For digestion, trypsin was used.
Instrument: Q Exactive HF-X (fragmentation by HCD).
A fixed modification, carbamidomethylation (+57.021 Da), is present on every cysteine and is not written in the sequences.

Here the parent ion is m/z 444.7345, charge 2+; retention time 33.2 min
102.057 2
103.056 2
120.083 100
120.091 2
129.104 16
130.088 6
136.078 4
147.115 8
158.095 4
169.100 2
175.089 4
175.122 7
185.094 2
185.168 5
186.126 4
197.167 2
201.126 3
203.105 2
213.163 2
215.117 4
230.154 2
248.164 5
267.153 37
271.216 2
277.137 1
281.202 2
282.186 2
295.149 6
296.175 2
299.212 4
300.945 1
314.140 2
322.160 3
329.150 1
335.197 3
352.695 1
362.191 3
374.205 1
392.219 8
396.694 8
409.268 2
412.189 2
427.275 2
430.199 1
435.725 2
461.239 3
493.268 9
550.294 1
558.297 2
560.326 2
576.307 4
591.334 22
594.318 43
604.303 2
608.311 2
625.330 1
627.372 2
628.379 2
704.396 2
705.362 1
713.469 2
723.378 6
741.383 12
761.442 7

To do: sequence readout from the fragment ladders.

The 2+ precursor ion, m/z 444.7345, has neutral mass 887.454 Da.

y series, reading in from the C-terminus, initial value water plus a proton (19.018):
y1 147.115: +128.097 = K
y2 248.164: +101.049 = T
y3 335.197: +87.033 = S
y4 392.219: +57.022 = G
y5 493.268: +101.049 = T
y6 594.318: +101.050 = T
y7 741.383: +147.065 = F
Final y -> MH+: 147.08 = F

Spectrum assigned to FFTTGSTK (calc. 887.439 Da).

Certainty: confident, 99%
Fragment annotation: 120.083 [imm(F)], 594.318 [y6+], 267.153 [a2+], 129.104 [y1-H2O+], 741.383 [y7+], 493.268 [y5+], 147.115 [y1+], 392.219 [y4+], 723.378 [y7-H2O+], 295.149 [b2+], 130.088 [y1-NH3+], 248.164 [y2+], 576.307 [y6-H2O+], 362.191 [y7-H2O++], 335.197 [y3+], 203.105 [TT internal], 185.094 [TT-H2O internal], 230.154 [y2-H2O+], 435.725 [parent-H2O++], 374.205 [y4-H2O+], 277.137 [b2-H2O+]